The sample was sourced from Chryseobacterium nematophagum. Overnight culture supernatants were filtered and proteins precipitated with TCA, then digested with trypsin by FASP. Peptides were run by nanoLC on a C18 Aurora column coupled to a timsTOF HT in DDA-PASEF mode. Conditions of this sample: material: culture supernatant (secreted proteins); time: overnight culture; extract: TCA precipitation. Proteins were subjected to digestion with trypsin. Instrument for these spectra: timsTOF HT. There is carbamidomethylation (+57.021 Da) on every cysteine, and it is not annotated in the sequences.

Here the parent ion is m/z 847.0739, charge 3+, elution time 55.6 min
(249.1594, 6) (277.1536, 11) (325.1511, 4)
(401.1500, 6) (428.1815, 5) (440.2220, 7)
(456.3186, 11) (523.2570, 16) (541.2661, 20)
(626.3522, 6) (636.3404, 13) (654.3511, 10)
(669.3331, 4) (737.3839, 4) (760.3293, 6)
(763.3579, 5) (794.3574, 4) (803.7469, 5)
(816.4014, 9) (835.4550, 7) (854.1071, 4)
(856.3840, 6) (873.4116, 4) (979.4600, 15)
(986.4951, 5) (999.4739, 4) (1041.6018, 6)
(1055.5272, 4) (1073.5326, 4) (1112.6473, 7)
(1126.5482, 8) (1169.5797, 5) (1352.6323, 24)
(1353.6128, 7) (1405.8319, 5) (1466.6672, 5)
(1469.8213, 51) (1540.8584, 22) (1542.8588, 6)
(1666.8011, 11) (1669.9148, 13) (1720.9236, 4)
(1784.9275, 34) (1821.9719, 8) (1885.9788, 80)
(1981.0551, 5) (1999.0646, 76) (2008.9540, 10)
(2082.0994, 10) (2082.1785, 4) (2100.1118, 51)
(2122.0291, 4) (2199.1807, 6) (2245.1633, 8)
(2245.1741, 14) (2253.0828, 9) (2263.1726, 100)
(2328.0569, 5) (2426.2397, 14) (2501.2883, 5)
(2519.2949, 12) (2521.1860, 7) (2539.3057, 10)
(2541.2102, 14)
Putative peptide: QSAMLDNLLSNPQ(deam)FYFANEHAK
Certainty: 95%
PTMs: deamidation on Q13
Formula: C113H167N29O36S
Monoisotopic mass: 2538.1849 Da
Intensity explained: 16%
Backbone bonds with an ion: 12 of 21
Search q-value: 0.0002
Precursor neutral mass: 2538.200 Da
Order not shown by the fragments: Q1-A3, D6-N7, P12-Q13, A17-K22
Fragment ions: y11 = 1352.6323, y8 = 979.4600, y14 = 1666.8011, y17 = 2008.9540, y7 = 816.4014, y19 = 2253.0828, y9 = 1126.5482, b8-NH3 = 856.3840, b7 = 760.3293, b4-NH3 = 401.1500, b9 = 986.4951, b11-H2O = 1169.5797, y12 = 1466.6672, b8 = 873.4116, y18 = 2122.0291, b10 = 1073.5326, b10-H2O = 1055.5272, y6 = 669.3331